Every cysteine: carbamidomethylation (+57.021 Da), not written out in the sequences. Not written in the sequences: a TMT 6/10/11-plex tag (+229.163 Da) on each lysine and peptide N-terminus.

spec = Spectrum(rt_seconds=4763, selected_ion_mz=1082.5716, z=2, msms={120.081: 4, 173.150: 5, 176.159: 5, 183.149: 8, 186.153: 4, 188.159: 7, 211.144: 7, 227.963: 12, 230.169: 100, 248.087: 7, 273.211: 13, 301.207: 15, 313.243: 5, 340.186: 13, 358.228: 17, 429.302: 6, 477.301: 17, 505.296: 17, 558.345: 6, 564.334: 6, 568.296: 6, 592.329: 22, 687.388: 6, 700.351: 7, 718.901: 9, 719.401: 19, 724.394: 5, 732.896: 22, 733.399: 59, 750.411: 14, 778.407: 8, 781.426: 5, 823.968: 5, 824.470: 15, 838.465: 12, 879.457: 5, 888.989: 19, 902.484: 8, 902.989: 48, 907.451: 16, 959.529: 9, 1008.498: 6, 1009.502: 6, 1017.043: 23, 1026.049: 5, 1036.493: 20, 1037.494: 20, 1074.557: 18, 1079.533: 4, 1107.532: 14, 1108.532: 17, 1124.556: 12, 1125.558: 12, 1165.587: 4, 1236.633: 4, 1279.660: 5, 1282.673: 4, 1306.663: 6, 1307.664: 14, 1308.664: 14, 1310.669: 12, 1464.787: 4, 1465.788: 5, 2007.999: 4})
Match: AGFSWEEAKPLEIDN - almost certain
Modifications: only the fixed ones
Molecular formula: C93[13C]8H152N20[15N]2O30
Intensity explained: 52%
Bonds covered: 12 of 14
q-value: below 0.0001
Matched peaks: 120.081 imm(F), 230.169 whole tag, 248.087 y2, 273.211 a1, 301.207 b1, 340.186 internal PLE, 358.228 b2, 477.301 a3, 505.296 b3, 558.345 internal EAK, 564.334 a4, 568.296 internal PLEID, 592.329 b4, 687.388 internal EEAK, 700.351 y6, 732.896 b9^2, 750.411 a5, 778.407 b5, 781.426 b10^2, 879.457 a6, 902.484 b12^2, 907.451 b6, 1008.498 a7, 1009.502 a7+i, 1036.493 b7, 1037.494 b7+i, 1079.533 a8, 1107.532 b8, 1108.532 b8+i, 1464.787 b9, 1465.788 b9+i

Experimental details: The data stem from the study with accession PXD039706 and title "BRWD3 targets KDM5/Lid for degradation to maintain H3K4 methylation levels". The sample was obtained from Drosophila melanogaster. Digest: trypsin. Fragmentation was carried out by HCD, with Orbitrap Fusion as the instrument.